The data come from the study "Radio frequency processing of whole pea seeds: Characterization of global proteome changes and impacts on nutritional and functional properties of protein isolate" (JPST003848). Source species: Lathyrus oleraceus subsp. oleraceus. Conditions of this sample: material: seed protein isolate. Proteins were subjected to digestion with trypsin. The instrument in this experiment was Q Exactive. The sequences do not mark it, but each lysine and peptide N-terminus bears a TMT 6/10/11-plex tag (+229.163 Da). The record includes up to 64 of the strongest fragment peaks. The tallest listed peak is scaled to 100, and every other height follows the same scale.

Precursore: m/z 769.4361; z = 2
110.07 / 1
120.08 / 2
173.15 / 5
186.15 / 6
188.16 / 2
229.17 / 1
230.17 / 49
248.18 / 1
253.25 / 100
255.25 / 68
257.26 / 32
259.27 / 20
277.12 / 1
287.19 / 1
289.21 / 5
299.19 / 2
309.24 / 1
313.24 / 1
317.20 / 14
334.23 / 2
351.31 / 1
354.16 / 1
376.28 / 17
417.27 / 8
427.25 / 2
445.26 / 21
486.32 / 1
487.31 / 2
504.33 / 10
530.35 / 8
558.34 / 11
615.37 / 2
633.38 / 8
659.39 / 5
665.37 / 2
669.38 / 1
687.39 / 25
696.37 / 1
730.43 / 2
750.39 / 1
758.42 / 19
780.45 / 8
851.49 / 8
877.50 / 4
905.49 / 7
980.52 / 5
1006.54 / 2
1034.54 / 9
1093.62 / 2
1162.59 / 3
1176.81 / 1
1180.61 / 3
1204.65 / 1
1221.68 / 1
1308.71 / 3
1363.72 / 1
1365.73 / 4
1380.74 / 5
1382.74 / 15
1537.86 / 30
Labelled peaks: y1 +K 376.28 | y2 +Q 504.33 | y3 +E 633.38 | y4 +F 780.45 | y5 +A 851.49 | y6 +E 980.52 | y7 +L 1093.62 | y8 +Q 1221.68 | b1 +S 317.20 | b2 +Q 445.26 | b3 +L 558.34 | b4 +E 687.39 | b5 +A 758.42 | b6 +F 905.49 | b7 +E 1034.54 | b8 +Q 1162.59 | y2-18 486.32 | y2-17 487.31 | y3-18 615.37 | y8-17 1204.65 | b2-18 427.25 | b4-18 669.38 | a1 289.21 | a2 417.27 | a3 530.35 | a4 659.39 | a5 730.43 | a6 877.50 | a7 1006.54 | precursor 1537.86 | immonium F 120.08 | whole tag 230.17
First choice: SQLEAFEQK, probability 99%
PTMs: only the fixed ones | Chemical formula: C63[13C]8H114N14[15N]2O21 | Theoretical neutral mass: 1536.8554 Da | Error: +1.5 ppm | Cleavages seen: 8 of 8 | Protein: Endoplasmic reticulum transmembrane protein (KIW84_075447, A0A9D4VVB5) | Measured neutral mass: 1536.858 Da